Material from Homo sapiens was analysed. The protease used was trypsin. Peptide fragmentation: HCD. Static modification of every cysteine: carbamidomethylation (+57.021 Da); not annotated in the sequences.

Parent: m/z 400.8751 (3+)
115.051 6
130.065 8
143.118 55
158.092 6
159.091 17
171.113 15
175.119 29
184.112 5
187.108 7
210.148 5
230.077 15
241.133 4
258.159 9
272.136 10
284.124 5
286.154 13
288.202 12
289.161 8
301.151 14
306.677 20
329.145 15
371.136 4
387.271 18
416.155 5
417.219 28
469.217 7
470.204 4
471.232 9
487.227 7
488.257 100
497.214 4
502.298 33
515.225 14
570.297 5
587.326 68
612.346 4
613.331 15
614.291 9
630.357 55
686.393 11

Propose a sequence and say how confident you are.
GGDVWVVAQNR
Est. probability: 99%

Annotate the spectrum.
y4: 488.257
y5: 587.326
VA-CO internal: 143.118
y1: 175.119
y3: 417.219
Imm-W: 159.091
VA internal: 171.113
b3: 230.077
b4: 329.145
b5: 515.225
a4: 301.151
VW internal: 286.154
y6: 686.393
y2-NH3: 272.136
VW-CO internal: 258.159
b6: 614.291
y4-NH3: 471.232
y2: 289.161
a5: 487.227
y1-NH3: 158.092
b2: 115.051
y5-NH3: 570.297
b5-H2O: 497.214

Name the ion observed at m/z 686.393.
Ion: y6. m/z: 686.393. Corresponds to the last 6 residues (VVAQNR), charge 1+.